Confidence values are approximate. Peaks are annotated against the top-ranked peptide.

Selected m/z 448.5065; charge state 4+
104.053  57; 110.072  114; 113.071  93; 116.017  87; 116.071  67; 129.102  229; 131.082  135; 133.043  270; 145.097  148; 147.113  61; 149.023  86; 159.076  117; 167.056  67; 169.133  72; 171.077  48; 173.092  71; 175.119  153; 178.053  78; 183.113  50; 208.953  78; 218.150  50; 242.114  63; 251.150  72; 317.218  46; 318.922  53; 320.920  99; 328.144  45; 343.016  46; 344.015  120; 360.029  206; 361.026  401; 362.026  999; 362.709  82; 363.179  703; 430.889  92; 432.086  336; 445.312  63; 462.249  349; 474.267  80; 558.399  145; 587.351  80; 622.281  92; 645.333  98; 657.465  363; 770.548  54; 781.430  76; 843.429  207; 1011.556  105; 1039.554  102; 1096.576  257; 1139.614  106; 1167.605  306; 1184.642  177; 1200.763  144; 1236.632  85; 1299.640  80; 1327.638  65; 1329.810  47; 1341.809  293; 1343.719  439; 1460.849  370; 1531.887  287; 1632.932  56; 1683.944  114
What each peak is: y13 1460.849, y6 657.465, y14 1531.887, y1-18 129.102, y5 558.399, y11 1200.763, a2 131.082, b2 159.076, b3-18 242.114, y4 445.312, y1 147.113, immonium M 104.053, y15 1632.932, y7 770.548, y2 218.150, y12 1329.810, y3 317.218
Rank 1: ASTAMEKSNTIVLKVAK
Confidence: very high
Mods: none | Elemental formula: C77H139N21O25S | Precursor mass error: -0.2 ppm | Intensity explained: 23% | Cleavages seen: 12 of 16 | Protein: Large ribosomal subunit protein uL23 (rplW, P0ADZ2) | Protein positions: 20-36 | Protein's organism: Escherichia coli | Neutral mass: 1789.997 Da | Order taken from the database: A1-S2, K7-T10

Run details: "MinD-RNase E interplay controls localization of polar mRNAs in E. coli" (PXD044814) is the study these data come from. Sample: Escherichia coli. Conditions of this sample: strain: chi1488 (minicell-producing); material: minicells (cell poles); extract: anti-GFP pull-down of MS2-GFP-bound RNA, on-bead tryptic digest. Proteins were cut into peptides with trypsin. Instrument = Q Exactive Plus. Fragments with a clear isotope pattern were recalculated as singly charged ions.